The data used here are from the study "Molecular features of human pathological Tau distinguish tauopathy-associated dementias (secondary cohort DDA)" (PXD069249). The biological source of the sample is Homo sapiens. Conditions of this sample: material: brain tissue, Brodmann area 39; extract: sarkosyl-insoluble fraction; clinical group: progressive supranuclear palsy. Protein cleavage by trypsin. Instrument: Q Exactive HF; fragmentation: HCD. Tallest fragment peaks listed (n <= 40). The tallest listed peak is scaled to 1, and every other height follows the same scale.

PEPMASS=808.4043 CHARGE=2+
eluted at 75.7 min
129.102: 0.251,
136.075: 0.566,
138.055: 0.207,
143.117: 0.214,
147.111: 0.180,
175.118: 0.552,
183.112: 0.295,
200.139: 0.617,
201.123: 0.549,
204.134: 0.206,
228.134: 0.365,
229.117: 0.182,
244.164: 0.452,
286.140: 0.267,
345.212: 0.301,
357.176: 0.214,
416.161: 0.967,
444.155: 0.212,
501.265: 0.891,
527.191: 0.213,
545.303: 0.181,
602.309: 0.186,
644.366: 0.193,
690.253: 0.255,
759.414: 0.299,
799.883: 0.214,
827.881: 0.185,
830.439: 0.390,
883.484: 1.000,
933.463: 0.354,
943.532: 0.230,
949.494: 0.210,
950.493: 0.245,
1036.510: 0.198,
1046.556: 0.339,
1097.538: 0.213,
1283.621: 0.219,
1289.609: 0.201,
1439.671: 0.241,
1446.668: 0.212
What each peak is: 147.111 (y_1) | 204.134 (y_2) | 545.303 (y_5) | 644.366 (y_6) | 759.414 (y_7) | 830.439 (y_8) | 943.532 (y_9) | 1289.609 (y_12) | 228.134 (b_2) | 129.102 (y_1-H2O) | 200.139 (a_2) | 799.883 (p-NH3 2+) | 286.140 (int. ADV)
ID: QVVDCQLADVNNIGK - fairly confident
PTMs: none
Elemental formula: C67H114N20O24S
Theoretical neutral mass: 1614.8036 Da
Bond coverage: 9 of 14
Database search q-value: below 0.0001
Organism: Homo sapiens
Neutral mass: 1614.794 Da